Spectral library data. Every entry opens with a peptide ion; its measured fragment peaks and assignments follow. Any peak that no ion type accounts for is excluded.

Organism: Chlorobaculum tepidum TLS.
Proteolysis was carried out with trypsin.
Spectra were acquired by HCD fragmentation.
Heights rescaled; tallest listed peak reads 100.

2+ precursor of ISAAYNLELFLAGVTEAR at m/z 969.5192
183.113 70 b(2)-H2O
201.124 31 b(2)
228.135 23 internal AGV
230.113 36 internal SAA
246.156 53 y(2)
254.150 90 b(3)-H2O
343.197 35 b(4)
632.336 67 y(6)
703.371 36 y(7)
816.456 40 y(8)
963.527 100 y(9)
1076.614 50 y(10)
1205.653 74 y(11)
Probability: 99%

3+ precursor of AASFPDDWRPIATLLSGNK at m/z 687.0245
185.092 9 internal PD-CO
197.129 5 internal TL-H2O
207.113 34 internal SF-CO
212.103 28 b(3)-H2O
213.087 6 internal PD
215.139 5 internal TL
230.113 26 b(3)
235.108 8 internal SF
244.129 10 y(2)-NH3
261.156 11 y(2)
318.177 17 y(3)
328.114 9 internal PDD
343.188 5 internal WR
359.171 6 b(4)-H2O
405.209 24 y(4)
518.293 7 y(5)
678.393 52 y(12)^2
732.419 5 y(7)
735.908 14 y(13)^2
736.409 15 y(13)^2 13C
793.422 15 y(14)^2
832.941 7 y(15)-H2O^2
833.438 8 y(15)-NH3^2
841.947 100 y(15)^2
915.480 8 y(16)^2
958.997 19 y(17)^2
959.497 27 y(17)^2 13C
1013.596 11 y(10)
Probability: 99%